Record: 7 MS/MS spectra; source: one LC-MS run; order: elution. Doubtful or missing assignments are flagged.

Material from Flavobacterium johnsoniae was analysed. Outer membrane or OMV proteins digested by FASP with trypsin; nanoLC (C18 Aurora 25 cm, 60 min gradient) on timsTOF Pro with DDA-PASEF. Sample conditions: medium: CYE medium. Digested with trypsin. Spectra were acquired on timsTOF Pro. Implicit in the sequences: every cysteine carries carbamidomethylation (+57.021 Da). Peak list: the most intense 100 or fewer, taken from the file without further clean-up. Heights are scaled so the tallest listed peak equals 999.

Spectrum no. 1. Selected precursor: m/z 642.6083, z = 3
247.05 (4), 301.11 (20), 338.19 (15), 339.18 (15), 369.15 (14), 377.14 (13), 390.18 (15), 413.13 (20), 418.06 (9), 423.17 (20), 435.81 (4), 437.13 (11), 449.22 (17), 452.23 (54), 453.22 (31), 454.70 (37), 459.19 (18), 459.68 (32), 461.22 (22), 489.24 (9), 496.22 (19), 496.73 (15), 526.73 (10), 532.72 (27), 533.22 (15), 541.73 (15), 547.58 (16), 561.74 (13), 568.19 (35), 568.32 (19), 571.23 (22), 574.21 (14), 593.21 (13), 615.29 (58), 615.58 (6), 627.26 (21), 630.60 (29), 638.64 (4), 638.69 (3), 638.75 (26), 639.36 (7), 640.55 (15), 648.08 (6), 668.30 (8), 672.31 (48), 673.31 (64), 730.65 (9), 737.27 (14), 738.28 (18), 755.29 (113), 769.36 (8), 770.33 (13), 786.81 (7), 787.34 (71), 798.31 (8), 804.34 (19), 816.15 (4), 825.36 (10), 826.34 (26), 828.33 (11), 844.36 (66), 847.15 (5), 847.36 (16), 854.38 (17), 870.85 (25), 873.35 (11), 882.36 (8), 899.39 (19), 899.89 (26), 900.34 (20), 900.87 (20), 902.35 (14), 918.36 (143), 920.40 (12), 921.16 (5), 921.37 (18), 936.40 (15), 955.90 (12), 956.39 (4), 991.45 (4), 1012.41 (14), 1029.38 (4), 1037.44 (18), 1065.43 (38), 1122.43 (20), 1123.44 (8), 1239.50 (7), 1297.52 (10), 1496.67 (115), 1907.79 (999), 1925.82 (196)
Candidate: QGDEGREYFGN(+0.98)GYNYR [0.99]
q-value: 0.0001; Measured neutral mass: 1924.803 Da; Order not shown by the fragments: G5-Y8, Y15-R16
Peak identities: 301.11 b3, 338.19 y2, 413.13 b4-NH3, 449.22 int. REY, 452.23 y3, 453.22 y3 13C, 459.19 b8-H2O^2, 459.68 b8-NH3^2, 496.22 y8^2, 532.72 b9-H2O^2, 533.22 b9-H2O^2 13C, 541.73 b9^2, 561.74 b10-NH3^2, 615.29 y4, 672.31 y5, 755.29 b7-NH3, 787.34 y6, 804.34 y13-H2O^2, 844.36 y7, 870.85 y14^2, 899.39 y15^2, 899.89 y15^2 13C, 918.36 b8-NH3, 1065.43 b9-NH3, 1122.43 b10-NH3, 1123.44 b10-NH3 13C, 1496.67 y12

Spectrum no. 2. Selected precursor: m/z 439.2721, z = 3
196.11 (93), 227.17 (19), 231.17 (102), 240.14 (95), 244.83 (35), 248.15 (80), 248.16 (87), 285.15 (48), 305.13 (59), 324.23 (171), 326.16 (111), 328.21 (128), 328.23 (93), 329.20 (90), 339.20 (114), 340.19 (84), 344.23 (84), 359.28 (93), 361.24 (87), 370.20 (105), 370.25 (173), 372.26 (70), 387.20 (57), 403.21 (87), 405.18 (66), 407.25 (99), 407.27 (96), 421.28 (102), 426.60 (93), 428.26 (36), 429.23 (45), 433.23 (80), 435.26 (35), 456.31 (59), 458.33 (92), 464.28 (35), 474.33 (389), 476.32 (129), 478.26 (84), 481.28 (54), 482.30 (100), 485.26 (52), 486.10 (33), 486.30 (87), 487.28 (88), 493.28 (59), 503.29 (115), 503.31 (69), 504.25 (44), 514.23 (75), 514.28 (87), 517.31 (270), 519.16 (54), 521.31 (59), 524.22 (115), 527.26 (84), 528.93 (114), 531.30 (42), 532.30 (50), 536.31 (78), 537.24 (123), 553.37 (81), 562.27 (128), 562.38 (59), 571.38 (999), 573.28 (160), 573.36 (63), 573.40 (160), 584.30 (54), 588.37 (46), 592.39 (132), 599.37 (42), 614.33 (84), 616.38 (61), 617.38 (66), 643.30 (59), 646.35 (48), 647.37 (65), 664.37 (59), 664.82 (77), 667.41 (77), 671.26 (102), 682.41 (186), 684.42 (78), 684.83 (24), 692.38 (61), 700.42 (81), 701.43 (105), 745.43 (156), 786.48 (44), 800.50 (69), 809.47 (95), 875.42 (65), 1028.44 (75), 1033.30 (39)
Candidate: LKQFVEPLITK [0.99]
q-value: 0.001; Measured neutral mass: 1314.794 Da; Order not shown by the fragments: L1-F4, T10-K11
Peak identities: 248.16 y2, 324.23 int. PLI, 340.19 int. EPL, 361.24 y3, 456.31 y4-H2O, 474.33 y4, 517.31 b4, 553.37 y5-H2O, 571.38 y5, 616.38 b5, 682.41 y6-H2O, 700.42 y6, 745.43 b6

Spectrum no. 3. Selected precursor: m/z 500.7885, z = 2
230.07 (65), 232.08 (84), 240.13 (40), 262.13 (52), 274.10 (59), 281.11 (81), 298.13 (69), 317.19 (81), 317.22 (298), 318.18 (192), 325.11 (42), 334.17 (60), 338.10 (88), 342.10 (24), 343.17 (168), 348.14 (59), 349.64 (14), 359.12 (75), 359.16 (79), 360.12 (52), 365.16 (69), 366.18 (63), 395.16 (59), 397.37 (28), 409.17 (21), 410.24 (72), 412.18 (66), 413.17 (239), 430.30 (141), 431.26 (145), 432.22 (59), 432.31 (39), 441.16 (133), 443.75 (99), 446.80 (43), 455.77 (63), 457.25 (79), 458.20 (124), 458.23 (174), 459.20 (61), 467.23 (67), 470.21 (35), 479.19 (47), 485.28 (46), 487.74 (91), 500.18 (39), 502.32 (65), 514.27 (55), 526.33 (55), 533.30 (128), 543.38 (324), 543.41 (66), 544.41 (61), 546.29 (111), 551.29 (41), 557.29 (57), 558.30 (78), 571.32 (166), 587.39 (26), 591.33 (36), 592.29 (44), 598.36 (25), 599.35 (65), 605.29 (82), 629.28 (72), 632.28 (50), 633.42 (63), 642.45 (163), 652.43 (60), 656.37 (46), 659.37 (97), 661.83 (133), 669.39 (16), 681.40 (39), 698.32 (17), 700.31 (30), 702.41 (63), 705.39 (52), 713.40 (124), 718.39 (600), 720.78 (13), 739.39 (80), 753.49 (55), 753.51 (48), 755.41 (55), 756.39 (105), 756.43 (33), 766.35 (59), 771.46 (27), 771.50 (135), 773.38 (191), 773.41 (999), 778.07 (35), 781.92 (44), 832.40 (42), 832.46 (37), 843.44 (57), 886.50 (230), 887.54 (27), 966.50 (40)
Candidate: NN(+0.98)EVLIAVK [0.65]; or N(+0.98)NEVLIAVK [0.30]
Same sequence; the site is what is uncertain.
Measured neutral mass: 999.562 Da
Peak identities for the first candidate: 230.07 b2, 317.22 y3, 342.10 b3-NH3, 359.12 b3, 430.30 y4, 441.16 b4-NH3, 458.20 b4, 459.20 b4 13C, 543.38 y5, 642.45 y6, 753.49 y7-H2O, 771.50 y7

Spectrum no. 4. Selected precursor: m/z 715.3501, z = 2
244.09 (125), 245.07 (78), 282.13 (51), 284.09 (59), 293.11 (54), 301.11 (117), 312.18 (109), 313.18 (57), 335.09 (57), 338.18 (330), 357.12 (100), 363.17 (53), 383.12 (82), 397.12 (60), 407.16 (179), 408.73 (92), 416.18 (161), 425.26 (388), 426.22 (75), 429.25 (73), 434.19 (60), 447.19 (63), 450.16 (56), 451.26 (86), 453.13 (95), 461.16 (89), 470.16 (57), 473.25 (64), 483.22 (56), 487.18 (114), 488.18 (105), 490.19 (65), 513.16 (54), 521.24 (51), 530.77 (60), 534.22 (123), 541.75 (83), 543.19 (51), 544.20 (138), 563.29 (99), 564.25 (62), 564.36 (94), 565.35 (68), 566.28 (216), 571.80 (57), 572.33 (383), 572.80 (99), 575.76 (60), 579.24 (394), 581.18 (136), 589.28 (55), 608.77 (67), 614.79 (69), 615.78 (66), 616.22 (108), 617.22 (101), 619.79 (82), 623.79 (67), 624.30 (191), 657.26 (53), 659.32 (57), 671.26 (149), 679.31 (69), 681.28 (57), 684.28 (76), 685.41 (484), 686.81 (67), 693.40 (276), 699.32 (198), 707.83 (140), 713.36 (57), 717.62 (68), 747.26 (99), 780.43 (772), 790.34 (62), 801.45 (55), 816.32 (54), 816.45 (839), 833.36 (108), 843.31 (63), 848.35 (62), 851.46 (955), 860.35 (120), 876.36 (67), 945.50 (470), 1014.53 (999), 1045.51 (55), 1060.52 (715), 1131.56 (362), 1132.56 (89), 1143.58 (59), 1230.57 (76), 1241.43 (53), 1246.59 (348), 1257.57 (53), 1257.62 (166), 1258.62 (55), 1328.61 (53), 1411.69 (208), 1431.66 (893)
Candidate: TANQ(+0.98)YASELIYR [0.60]; or TAN(+0.98)QYASELIYR [0.40]
Same sequence; the site is what is uncertain.
Measured neutral mass: 1428.686 Da
Peak identities for the first candidate: 338.18 y2, 407.16 int. NQ(+0.98)Y, 416.18 b4, 451.26 y3, 563.29 y9-H2O^2, 564.36 y4, 579.24 b5, 693.40 y5, 780.43 y6, 848.35 b8-H2O, 851.46 y7, 1014.53 y8, 1143.58 y9, 1257.62 y10, 1258.62 y10 13C

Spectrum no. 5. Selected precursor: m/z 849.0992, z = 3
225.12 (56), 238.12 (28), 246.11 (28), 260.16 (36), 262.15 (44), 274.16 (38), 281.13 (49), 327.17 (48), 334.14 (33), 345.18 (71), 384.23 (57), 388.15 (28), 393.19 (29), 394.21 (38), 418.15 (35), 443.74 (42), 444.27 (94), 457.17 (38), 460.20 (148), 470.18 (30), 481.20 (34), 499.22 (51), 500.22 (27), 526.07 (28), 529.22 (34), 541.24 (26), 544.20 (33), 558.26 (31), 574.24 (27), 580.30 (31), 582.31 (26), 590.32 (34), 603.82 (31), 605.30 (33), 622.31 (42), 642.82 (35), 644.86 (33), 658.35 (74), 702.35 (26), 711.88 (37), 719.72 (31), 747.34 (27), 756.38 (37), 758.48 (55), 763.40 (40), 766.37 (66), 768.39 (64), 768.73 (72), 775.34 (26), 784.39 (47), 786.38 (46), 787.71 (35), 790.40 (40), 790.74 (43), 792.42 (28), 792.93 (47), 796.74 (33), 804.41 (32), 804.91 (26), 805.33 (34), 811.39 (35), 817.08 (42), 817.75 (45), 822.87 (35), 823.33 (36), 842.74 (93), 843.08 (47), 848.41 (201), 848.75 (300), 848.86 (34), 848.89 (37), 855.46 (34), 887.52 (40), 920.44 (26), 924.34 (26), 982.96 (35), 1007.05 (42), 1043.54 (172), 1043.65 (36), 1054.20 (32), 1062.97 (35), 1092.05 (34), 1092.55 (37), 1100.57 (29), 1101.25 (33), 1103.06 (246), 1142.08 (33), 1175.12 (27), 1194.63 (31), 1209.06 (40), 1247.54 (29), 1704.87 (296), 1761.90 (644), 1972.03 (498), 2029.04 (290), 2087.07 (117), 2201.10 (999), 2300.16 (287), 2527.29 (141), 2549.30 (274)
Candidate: TGSVN(+0.98)GGPIGPGEELYEGVRPGVFR [0.90]
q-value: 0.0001; Measured neutral mass: 2544.276 Da; Order not shown by the fragments: T1-S3, P8-I9, G12-L15, Y16-E17, G18-R25
Peak identities: 246.11 b3, 327.17 b4-H2O, 345.18 b4, 444.27 y8^2, 460.20 b5, 499.22 b6-H2O, 500.22 b6-H2O 13C, 574.24 b7, 590.32 y10^2, 756.38 a9, 766.37 b9-H2O, 784.39 b9, 804.41 y14^2, 887.52 y8, 920.44 b11-H2O, 1043.54 y20^2, 1092.05 y21-H2O^2, 1092.55 y21-H2O^2 13C, 1142.08 y22-NH3^2, 1704.87 y15, 1761.90 y16, 1972.03 y18, 2029.04 y19, 2201.10 y21, 2300.16 y22

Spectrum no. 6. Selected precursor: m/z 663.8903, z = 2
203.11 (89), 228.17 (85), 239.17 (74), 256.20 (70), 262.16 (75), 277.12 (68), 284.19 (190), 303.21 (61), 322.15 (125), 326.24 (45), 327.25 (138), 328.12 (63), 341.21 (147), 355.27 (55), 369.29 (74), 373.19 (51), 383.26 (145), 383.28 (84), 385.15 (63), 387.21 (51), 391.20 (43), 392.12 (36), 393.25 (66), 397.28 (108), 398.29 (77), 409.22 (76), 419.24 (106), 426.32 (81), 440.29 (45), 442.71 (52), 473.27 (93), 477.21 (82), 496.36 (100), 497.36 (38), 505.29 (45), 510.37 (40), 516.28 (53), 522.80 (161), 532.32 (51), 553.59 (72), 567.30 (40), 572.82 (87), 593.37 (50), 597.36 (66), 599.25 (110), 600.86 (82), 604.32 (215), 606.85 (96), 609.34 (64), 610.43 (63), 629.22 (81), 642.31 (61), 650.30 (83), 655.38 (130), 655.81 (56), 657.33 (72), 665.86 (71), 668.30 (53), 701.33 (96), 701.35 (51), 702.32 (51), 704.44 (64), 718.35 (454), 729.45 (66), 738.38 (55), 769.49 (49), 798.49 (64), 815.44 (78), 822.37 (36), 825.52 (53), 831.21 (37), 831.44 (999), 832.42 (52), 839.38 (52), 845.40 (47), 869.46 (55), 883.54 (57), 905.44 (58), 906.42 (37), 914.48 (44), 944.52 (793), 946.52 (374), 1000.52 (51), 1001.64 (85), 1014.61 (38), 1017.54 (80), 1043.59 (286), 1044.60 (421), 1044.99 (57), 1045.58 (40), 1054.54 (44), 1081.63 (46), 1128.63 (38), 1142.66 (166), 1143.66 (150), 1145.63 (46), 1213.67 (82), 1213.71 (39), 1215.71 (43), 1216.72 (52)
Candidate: IAVVILNWN(+0.98)GVK [0.98]
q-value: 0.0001; Measured neutral mass: 1325.766 Da; Order not shown by the fragments: W8-N9, V11-K12
Peak identities: 228.17 y2-H2O, 256.20 a3, 284.19 b3, 303.21 y3, 326.24 int. VIL, 355.27 a4, 383.26 b4, 496.36 b5, 497.36 b5 13C, 604.32 y5, 655.38 precursor-NH3^2, 701.33 y6-NH3, 718.35 y6, 831.44 y7, 944.52 y8, 1043.59 y9, 1081.63 b10, 1142.66 y10, 1143.66 y10 13C, 1213.71 y11

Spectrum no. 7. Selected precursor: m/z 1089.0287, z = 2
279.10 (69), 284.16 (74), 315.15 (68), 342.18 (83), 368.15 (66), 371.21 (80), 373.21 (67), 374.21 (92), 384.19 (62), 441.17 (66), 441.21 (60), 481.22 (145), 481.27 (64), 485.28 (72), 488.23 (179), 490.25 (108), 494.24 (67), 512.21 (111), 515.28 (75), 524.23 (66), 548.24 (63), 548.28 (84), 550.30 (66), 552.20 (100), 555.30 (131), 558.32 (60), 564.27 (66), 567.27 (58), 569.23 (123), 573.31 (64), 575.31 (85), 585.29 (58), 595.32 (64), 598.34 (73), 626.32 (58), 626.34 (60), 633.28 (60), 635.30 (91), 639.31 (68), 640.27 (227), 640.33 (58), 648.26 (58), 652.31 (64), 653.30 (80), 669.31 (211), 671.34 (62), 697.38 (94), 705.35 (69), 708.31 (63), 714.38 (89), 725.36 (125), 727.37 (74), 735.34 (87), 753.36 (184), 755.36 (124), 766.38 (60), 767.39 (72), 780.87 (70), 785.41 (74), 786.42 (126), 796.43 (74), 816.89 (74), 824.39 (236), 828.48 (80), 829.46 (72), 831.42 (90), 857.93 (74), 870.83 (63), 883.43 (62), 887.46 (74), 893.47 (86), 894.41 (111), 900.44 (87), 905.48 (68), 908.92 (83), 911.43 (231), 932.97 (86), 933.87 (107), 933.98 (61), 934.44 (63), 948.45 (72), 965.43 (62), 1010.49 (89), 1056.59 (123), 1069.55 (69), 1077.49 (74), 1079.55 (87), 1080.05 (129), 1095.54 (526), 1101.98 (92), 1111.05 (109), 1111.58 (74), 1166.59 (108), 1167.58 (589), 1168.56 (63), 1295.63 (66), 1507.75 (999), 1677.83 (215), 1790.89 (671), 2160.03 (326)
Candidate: APNNDQLASALAQNVSTLADY picked at isotope +1 [0.85]
Measured neutral mass: 2176.043 Da (M+1 peak); Order not shown by the fragments: A1-D5, A10-L11, Q13-V15, S16-T17, A19-Y21
Peak identities: 279.10 y2-H2O, 342.18 int. QNV, 368.15 y3, 373.21 int. STLA, 481.22 y4, 512.21 b5, 564.27 y5-H2O, 569.23 int. PNNDQ, 640.27 b6, 669.31 y6, 725.36 a7, 735.34 b7-H2O, 753.36 b7, 824.39 b8, 883.43 a9, 894.41 b9-NH3, 911.43 b9, 965.43 b10-NH3, 1010.49 y9, 1095.54 b11, 1166.59 b12, 1507.75 b15, 1677.83 b17-H2O, 1790.89 b18-H2O